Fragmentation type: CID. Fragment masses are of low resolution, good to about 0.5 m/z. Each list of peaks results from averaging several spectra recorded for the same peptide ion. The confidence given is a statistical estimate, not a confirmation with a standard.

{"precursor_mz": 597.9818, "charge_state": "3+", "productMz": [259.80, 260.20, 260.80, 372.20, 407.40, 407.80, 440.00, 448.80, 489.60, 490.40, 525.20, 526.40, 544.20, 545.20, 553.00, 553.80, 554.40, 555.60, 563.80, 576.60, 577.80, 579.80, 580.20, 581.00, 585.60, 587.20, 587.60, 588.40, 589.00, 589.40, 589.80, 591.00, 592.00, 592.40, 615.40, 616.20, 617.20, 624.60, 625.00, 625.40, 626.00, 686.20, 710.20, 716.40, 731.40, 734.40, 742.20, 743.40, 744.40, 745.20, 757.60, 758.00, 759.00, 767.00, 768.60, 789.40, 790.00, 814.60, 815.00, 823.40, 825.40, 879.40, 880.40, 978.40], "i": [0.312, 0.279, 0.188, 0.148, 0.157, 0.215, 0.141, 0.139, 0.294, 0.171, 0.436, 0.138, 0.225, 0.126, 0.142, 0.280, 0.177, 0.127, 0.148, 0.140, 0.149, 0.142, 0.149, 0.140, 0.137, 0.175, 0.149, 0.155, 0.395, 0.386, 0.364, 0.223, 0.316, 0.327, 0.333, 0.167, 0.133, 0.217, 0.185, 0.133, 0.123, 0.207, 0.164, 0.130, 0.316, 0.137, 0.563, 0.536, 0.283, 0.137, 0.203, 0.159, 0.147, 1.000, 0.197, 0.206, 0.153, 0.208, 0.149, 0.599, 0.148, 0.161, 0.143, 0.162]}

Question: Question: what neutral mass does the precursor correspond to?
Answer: 1790.924 Da. Working: subtract the proton mass 1.00728 from the m/z, then multiply by 3.

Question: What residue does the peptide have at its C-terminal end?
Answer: Lysine [K].

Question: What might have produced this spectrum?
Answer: ITAPDM[Oxidation]AYVAGAANVAIK
Reliability: secure, 99%

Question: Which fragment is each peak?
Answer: y(2) = 260.20 | y(9)²⁺ = 407.80 | b(9)²⁺ = 489.60 | b(10)²⁺ = 525.20 | y(5) = 544.20 | b(11)²⁺ = 553.80 | b(12)²⁺ = 589.00 | precursor-H2O³⁺ = 592.00 | y(6) = 615.40 | b(13)²⁺ = 625.00 | y(7) = 686.20 | b(7) = 716.40 | b(15)²⁺ = 731.40 | b(16)²⁺ = 767.00 | y(16)²⁺ = 789.40 | y(9) or b(17)-H2O²⁺ = 814.60 | b(17)²⁺ = 823.40 | b(8) = 879.40 | b(9) = 978.40